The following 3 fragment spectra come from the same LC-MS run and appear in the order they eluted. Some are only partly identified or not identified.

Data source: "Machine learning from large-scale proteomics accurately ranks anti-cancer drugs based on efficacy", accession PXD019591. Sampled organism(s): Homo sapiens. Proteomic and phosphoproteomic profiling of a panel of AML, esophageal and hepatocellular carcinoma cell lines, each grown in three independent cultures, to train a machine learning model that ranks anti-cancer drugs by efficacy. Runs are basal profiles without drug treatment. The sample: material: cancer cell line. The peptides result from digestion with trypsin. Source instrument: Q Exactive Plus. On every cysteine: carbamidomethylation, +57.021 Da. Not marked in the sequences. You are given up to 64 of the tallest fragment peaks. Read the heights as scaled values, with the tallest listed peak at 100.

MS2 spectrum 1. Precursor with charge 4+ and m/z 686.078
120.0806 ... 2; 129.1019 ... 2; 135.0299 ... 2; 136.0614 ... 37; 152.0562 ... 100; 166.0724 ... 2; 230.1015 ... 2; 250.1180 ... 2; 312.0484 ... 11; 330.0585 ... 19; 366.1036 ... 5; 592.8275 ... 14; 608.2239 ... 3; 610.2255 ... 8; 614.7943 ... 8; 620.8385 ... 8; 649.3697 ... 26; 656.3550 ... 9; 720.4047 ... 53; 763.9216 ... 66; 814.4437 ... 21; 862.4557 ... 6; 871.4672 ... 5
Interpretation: PTS[+79.9663]PFSTDSNTSAALSQSQRPRPTK (65%) / PT[+79.9663]SPFSTDSNTSAALSQSQRPRPTK (20%)
Positional isomers that this scan does not fully resolve.
Peak labels for the leading candidate: Imm-F = 120.0806 | y1-H2O = 129.1019 | b3 = 366.1036 | y10++ = 592.8275 | b5 = 610.2255 | y11++ = 649.3697 | y13++ = 720.4047 | y14++ = 763.9216 | y15++ = 814.4437 | y16-H2O++ = 862.4557 | y16++ = 871.4672

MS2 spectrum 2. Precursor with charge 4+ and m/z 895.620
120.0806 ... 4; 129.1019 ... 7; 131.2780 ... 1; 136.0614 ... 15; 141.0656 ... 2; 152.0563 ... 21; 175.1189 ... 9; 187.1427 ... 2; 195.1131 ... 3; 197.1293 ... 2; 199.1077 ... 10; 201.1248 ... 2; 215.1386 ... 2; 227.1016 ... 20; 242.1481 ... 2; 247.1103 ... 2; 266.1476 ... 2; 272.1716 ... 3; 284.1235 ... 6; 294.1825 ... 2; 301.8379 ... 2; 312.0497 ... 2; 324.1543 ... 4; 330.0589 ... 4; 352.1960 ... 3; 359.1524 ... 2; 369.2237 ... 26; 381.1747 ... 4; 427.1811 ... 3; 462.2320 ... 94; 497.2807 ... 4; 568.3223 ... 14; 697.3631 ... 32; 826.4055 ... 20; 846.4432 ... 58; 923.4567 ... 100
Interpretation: GT[+79.9663]EPS[+79.9663]PGGT[+79.9663]PQPSRPVS[+79.9663]PAGPPEGVPEEAQPPR (35%) / GTEPS[+79.9663]PGGT[+79.9663]PQPS[+79.9663]RPVS[+79.9663]PAGPPEGVPEEAQPPR (20%) / GT[+79.9663]EPS[+79.9663]PGGTPQPS[+79.9663]RPVS[+79.9663]PAGPPEGVPEEAQPPR (15%) / GT[+79.9663]EPSPGGT[+79.9663]PQPS[+79.9663]RPVS[+79.9663]PAGPPEGVPEEAQPPR (5%)
Positional isomers that this scan does not fully resolve.
Peak labels for the leading candidate: b2-H3PO4 = 141.0656 | y1 = 175.1189 | internal PP = 195.1131 | internal PV = 197.1293 | internal EP-CO = 199.1077 | internal EP = 227.1016 | y2 = 272.1716 | internal PEG = 284.1235 | internal PPE = 324.1543 | y3-NH3 = 352.1960 | y3 = 369.2237 | internal GPPE = 381.1747 | internal PEEA = 427.1811 | y8++ = 462.2320 | y4 = 497.2807 | y5 = 568.3223 | y6 = 697.3631 | y7 = 826.4055 | y8 = 923.4567

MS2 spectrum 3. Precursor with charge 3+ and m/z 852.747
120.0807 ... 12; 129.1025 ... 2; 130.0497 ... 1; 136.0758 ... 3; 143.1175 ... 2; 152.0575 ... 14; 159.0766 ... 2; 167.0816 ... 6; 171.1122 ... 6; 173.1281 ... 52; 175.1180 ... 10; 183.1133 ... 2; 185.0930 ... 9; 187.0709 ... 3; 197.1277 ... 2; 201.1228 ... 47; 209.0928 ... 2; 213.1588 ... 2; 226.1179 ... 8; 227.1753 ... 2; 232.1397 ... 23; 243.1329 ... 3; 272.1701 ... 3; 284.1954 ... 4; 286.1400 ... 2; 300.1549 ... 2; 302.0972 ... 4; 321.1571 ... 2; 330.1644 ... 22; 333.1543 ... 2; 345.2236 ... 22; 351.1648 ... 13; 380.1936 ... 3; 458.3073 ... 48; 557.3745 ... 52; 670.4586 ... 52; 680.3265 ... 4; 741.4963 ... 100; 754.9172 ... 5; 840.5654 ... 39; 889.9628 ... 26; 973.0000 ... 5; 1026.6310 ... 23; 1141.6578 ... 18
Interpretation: SLEPS[+79.9663]PSPGPQEEDGEVALVLLGR (90%)
Peak labels: internal VA-CO = 143.1175 | internal GE-CO = 159.0766 | internal PS-H2O = 167.0816 | internal VA = 171.1122 | a2 = 173.1281 | y1 = 175.1180 | b2-H2O = 183.1133 | internal PS = 185.0930 | internal GE = 187.0709 | b2 = 201.1228 | internal LV = 213.1588 | internal PQ = 226.1179 | internal LL = 227.1753 | y2 = 232.1397 | internal LE = 243.1329 | internal VAL = 284.1954 | internal GEV = 286.1400 | internal EVA = 300.1549 | internal EDG = 302.0972 | b3 = 330.1644 | y3 = 345.2236 | internal PGPQ = 380.1936 | y4 = 458.3073 | y5 = 557.3745 | y6 = 670.4586 | b7-H3PO4 = 680.3265 | y7 = 741.4963 | y8 = 840.5654 | y17++ = 889.9628 | y19-H2O++ = 973.0000 | y10 = 1026.6310 | y11 = 1141.6578